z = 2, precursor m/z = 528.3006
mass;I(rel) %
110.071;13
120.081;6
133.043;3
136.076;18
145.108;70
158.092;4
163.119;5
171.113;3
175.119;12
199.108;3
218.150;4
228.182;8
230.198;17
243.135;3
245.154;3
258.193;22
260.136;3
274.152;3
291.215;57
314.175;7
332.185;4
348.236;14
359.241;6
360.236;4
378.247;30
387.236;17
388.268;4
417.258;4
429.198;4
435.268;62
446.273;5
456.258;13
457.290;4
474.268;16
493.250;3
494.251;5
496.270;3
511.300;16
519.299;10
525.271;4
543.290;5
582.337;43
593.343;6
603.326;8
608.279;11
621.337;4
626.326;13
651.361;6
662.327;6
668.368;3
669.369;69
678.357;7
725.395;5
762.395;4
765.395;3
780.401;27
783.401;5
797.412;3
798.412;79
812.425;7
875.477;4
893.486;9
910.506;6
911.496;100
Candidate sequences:
  [iTRAQ4plex]-IESFGSK[iTRAQ4plex] - 99%
Error: -3.4 ppm; Cleavages seen: 6 of 6; Protein match: Peptidyl-prolyl cis-trans isomerase F, mitochondrial (Ppif, Q99KR7); Residues: 183-189; Measured neutral mass: 1054.587 Da; Order not shown by the fragments: none
Interpreted peaks:
120.081 → Imm-F
145.108 → cleaved tag
230.198 → a1
258.193 → b1
291.215 → y1
359.241 → a2
360.236 → y2-H2O
378.247 → y2
387.236 → b2
417.258 → y3-H2O
435.268 → y3
446.273 → a3
456.258 → b3-H2O
474.268 → b3
519.299 → prec-H2O^2
582.337 → y4
593.343 → a4
603.326 → b4-H2O
621.337 → b4
651.361 → y5-H2O
669.369 → y5
678.357 → b5
765.395 → b6
780.401 → y6-H2O
798.412 → y6

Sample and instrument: Organism of origin: Mus musculus. Pooled sperm proteins reduced with DTT, alkylated with iodoacetamide, trypsin digested overnight, iTRAQ labelled; analysed on a Q Exactive. Protease used: trypsin. The instrument was Q Exactive.